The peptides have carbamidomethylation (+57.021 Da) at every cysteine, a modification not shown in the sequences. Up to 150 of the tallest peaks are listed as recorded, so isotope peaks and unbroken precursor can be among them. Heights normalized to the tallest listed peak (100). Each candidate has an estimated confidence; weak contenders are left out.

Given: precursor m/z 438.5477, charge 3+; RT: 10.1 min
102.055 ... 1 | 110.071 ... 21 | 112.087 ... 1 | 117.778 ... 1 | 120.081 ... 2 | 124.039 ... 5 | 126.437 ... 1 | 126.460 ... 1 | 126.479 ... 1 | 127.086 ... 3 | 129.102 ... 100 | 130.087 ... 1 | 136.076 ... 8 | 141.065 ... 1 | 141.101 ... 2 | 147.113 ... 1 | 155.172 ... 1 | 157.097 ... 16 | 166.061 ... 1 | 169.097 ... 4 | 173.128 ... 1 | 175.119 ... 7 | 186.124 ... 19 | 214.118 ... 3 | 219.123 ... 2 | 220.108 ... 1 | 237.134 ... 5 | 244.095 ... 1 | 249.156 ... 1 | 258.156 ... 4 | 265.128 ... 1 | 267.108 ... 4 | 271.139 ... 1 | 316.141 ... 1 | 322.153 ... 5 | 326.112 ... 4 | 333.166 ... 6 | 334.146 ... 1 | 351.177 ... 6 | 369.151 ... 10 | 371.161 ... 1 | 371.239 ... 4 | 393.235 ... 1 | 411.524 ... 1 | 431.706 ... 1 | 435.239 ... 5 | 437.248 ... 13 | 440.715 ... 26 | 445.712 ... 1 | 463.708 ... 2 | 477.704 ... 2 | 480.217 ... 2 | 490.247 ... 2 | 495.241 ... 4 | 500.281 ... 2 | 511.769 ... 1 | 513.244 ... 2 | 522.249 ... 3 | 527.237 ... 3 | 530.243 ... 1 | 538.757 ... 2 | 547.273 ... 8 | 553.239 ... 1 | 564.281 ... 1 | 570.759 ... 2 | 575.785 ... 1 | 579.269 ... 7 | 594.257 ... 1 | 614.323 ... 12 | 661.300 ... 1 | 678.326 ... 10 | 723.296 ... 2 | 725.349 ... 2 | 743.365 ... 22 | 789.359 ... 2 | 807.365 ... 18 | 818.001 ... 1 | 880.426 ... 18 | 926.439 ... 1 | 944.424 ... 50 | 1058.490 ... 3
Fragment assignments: Imm-E 102.055; Imm-H 110.071; Imm-R-NH3 112.087; a2 129.102; b2 157.097; y1 175.119; int(VN-CO) 186.124; int(VN) 214.118; int(VH) 237.134; int(EN) 244.095; y2-CH4SO 258.156; int(HE) 267.108; b3 271.139; y2 322.153; int(NVH) 351.177; y3-CH4SO 371.239; y3 435.239; y7-H2O++ 463.708; int(NVHE) 480.217; y4-CH4SO 500.281; y8-H2O++ 513.244; y8++ 522.249; y9-CH4SO++ 547.273; y4 564.281; y9-NH3++ 570.759; y9++ 579.269; y5-CH4SO 614.323; y5-NH3 661.300; y5 678.326; y6-CH4SO 743.365; y6-H2O 789.359; y6 807.365; y7-CH4SO 880.426; y7 944.424
Possible sequences:
- GVNVHENEIM[+15.9949]R [0.99]
Modified residues: oxidation on M10 | Calculated mass: 1312.6194 Da | Mass error: +1.4 ppm | Matched intensity: 73% | From protein: Coronin (SMACR_02227, A0A8S8ZN49) | Residues: 327-337 | Taxon: Sordaria macrospora | Residues whose order the peaks leave open: G1-V2

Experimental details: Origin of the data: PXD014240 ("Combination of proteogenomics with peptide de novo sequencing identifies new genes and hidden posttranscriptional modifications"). Organism: Sordaria macrospora. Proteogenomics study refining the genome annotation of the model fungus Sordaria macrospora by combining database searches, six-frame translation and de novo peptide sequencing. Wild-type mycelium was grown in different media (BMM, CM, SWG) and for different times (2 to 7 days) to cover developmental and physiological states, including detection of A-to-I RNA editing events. Experimental condition: strain: R19027 (wild type); genotype: wild type; genome: PRJNA391581; material: mycelium; time: 7 days; medium: BMM liquid medium; method: trypsin digestion, pH 8. Cleaved with trypsin.